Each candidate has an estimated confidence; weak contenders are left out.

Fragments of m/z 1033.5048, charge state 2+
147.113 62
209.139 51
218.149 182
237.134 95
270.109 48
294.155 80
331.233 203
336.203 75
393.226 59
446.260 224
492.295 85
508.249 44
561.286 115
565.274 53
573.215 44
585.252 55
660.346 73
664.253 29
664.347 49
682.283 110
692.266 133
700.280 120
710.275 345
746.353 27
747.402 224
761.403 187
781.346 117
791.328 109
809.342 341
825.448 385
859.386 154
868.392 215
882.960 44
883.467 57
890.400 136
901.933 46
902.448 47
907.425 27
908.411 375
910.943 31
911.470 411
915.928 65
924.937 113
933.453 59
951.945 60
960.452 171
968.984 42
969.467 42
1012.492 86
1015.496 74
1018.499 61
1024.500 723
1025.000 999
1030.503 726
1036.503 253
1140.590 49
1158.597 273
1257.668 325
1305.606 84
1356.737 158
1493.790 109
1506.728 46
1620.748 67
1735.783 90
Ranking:
#1 EDGN[+0.9840]GVHVVKPGDTVN[+0.9840]DIAK - almost certain, 99%
PTMs: deamidation on N4 and deamidation on N16
Calculated monoisotopic mass: 2064.9964 Da
Mass error: -0.6 ppm
Organism: Staphylococcus aureus
Matched peaks: {"y1+": 147.113, "internal VH-CO": 209.139, "y2+": 218.149, "internal VH": 237.134, "internal PGD": 270.109, "internal GVH": 294.155, "y3+": 331.233, "internal VHV": 336.203, "internal GVHV": 393.226, "y4+": 446.260, "y5+": 561.286, "b6+": 573.215, "internal PGDTVN[+0.9840]": 585.252, "a7+": 682.283, "b7-H2O+": 692.266, "b7+": 710.275, "y14++": 747.402, "y7+": 761.403, "a8+": 781.346, "b8-H2O+": 791.328, "b8+": 809.342, "y16++": 825.448, "b17-H2O++": 859.386, "b17++": 868.392, "y17++": 882.960, "y17++ isotope": 883.467, "b9-H2O+": 890.400, "b9+": 908.411, "y18++": 911.470, "b18-H2O++": 915.928, "b18++": 924.937, "y9+": 933.453, "b19-NH3++": 951.945, "b19++": 960.452, "y19++": 968.984, "y10-H2O+": 1012.492, "b10-H2O+": 1018.499, "p-H2O++": 1024.500, "p-NH3++": 1025.000, "y10+": 1030.503, "b10+": 1036.503, "y11-H2O+": 1140.590, "y11+": 1158.597, "y12+": 1257.668, "b13+": 1305.606, "y13+": 1356.737, "y14+": 1493.790, "b16+": 1620.748, "b17+": 1735.783}

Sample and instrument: The origin of the sample is Rattus norvegicus. Conditions of this sample: strain: PC12; material: cells; treatment: none (naive); extract: immunoprecipitate, on-bead tryptic digest; mixed pair: Upf1 IP (heavy 18O) and IgG control IP (light 16O). Peptides were generated by digestion with trypsin. Spectra were recorded on Q Exactive using HCD fragmentation.